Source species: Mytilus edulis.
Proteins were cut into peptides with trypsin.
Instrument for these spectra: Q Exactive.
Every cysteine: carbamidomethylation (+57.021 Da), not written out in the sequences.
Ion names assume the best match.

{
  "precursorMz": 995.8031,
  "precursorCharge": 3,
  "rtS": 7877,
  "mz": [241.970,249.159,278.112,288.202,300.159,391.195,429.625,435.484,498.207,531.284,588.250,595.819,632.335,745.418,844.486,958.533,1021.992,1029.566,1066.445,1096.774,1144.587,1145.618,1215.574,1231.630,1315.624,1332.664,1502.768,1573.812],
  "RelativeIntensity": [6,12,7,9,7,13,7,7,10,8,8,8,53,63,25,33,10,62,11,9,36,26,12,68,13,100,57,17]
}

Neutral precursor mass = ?
Using (m/z − 1.00728) × 3, the mass is 2984.387 Da.

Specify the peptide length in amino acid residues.
27 amino acid residues.

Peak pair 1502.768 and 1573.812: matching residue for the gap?
Gap 71.044: alanine (A), residue mass 71.037.

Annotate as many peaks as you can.
288.202: y2 +LR
531.284: y4 +NE
632.335: y5 +T
745.418: y6 +L
844.486: y7 +V
958.533: y8 +N
1029.566: y9 +A
1144.587: y10 +D
1231.630: y11 +S
1332.664: y12 +T
1502.768: y14 +GI
1573.812: y15 +A
391.195: b3 +IYN
1066.445: b9
1315.624: y12-NH3
249.159: a2
278.112: int YN

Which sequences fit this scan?
- IYNLNDDM[+15.9949]ACSVAGITSDANVLTNELR: 0.99

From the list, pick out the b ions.
b3 and b9.

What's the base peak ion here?
The peak at m/z 1332.664 is assigned to y12, which represents the last 12 residues (TSDANVLTNELR), charge 1+.